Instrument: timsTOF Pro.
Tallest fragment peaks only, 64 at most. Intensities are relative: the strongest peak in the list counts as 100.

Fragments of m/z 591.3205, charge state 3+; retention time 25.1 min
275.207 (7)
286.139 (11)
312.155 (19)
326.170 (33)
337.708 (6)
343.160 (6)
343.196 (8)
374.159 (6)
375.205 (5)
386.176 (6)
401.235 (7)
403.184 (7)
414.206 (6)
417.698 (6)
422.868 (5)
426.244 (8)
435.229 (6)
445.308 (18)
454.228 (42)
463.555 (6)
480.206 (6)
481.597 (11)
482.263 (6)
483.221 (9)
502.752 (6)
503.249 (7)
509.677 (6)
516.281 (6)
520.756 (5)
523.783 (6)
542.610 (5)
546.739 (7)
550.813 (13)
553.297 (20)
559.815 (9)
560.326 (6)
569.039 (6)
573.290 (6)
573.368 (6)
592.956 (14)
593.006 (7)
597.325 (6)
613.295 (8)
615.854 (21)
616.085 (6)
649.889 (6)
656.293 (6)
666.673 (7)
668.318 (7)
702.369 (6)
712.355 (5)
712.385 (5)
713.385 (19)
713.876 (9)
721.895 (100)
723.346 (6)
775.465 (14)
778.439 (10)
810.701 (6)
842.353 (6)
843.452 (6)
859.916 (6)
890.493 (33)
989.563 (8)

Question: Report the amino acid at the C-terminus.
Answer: Residue: lysine (K).

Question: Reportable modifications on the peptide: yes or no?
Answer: Negative.

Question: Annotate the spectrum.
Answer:
445.308 → y4
573.368 → y5 +Q
337.708 → y6++ +T
775.465 → y7 +T
890.493 → y8 +D
989.563 → y9 +V
615.854 → y11++ +LQ
721.895 → y13++ +PD
481.597 → y13+++
778.439 → y14++ +I
713.385 → y13-NH3++
312.155 → b3-H2O
326.170 → internal-IPD
343.160 → internal-QVD
454.228 → internal-PDLQ
553.297 → internal-PDLQV

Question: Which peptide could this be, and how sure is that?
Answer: DTIPDLQVDTTQGKIK, confident, 99%